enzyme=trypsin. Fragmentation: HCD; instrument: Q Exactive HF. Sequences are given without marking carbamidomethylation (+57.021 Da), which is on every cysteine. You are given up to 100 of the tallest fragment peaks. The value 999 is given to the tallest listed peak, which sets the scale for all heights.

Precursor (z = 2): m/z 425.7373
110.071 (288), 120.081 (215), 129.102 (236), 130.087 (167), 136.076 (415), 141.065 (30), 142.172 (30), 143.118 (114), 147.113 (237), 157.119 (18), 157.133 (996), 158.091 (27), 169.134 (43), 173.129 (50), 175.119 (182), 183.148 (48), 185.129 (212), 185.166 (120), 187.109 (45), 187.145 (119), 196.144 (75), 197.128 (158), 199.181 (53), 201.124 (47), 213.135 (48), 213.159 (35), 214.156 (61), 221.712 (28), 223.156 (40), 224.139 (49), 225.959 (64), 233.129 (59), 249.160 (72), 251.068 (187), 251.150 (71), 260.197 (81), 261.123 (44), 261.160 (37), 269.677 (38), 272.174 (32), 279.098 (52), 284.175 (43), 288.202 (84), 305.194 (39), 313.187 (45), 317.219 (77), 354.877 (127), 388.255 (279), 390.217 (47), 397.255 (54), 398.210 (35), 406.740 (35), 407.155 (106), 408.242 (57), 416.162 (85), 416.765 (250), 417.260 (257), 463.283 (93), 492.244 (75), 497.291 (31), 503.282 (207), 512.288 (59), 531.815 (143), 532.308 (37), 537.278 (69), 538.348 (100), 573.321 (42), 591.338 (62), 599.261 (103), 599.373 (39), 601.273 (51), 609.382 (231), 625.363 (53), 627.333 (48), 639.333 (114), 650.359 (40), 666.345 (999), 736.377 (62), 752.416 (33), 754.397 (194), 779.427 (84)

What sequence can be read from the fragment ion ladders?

The precursor is at m/z 425.7373, its charge is 2+, and its neutral mass is 849.460 Da.

y ladder from the C-terminus, baseline water + proton = 19.018:
y1 147.113: +128.095 = K
y2 260.197: +113.084 = L/I
y3 317.219: +57.022 = G
y4 388.255: +71.036 = A
y5 503.282: +115.027 = D
y6 666.345: +163.063 = Y
y7 779.427: +113.082 = L/I
From the final y ion to the whole peptide (MH+): 71.04 = A

Assigned peptide ALYDAGIK, theoretical mass 849.460 Da. The mass differences alone cannot distinguish L from I.

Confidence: 99%
Fragment assignments:
y6+ 666.345
a2+ 157.133
imm(Y) 136.076
y4+ 388.255
y1+ 147.113
y1-H2O+ 129.102
b2+ 185.129
y5+ 503.282
y1-NH3+ 130.087
internal YDAG 407.155
y7+ 779.427
y2+ 260.197
y3+ 317.219
y7++ 390.217